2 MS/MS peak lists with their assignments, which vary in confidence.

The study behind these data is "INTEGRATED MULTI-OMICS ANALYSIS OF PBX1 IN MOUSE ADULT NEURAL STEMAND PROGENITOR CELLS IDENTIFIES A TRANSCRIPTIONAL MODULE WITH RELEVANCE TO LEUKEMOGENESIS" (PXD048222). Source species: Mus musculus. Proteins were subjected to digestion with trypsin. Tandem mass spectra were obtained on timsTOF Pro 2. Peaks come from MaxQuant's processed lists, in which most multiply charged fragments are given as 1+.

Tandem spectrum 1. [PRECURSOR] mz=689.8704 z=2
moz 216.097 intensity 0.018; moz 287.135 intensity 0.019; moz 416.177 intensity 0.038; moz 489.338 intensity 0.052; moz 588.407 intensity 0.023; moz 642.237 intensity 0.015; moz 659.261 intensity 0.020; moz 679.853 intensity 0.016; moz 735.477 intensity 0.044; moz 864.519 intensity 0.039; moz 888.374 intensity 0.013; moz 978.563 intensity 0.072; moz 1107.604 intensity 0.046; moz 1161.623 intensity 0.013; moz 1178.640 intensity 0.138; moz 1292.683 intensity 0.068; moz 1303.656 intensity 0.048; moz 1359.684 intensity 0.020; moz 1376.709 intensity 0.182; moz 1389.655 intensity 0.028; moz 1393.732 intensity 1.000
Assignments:
b(2) 216.097
b(3) 287.135
b(4) 416.177
Interpretation: TNAENDFVVLKK with an M+1 precursor (tentative)
Measured neutral mass: 1377.726 Da (M+1 peak)

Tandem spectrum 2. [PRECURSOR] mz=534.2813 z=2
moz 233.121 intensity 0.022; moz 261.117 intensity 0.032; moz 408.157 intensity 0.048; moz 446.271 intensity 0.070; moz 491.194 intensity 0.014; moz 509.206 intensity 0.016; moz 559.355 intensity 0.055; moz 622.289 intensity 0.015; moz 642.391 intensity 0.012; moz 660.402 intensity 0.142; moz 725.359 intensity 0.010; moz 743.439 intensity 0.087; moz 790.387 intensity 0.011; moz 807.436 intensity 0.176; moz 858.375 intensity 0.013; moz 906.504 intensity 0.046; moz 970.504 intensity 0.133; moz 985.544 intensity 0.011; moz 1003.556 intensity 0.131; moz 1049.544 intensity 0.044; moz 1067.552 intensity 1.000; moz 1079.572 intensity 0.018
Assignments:
b(3) 408.157
y(4) 446.271
b(4)-H2O 491.194
b(4) 509.206
y(5) 559.355
b(5) 622.289
y(6)-H2O 642.391
y(6) 660.402
y(7)-CH4SO 743.439
y(7) 807.436
y(8)-CH4SO 906.504
y(8) 970.504
precursor 1067.552
Interpretation: PYM[Oxidation]TLGTLR (confident)
PTMs: oxidation on M3
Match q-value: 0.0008
Measured neutral mass: 1066.548 Da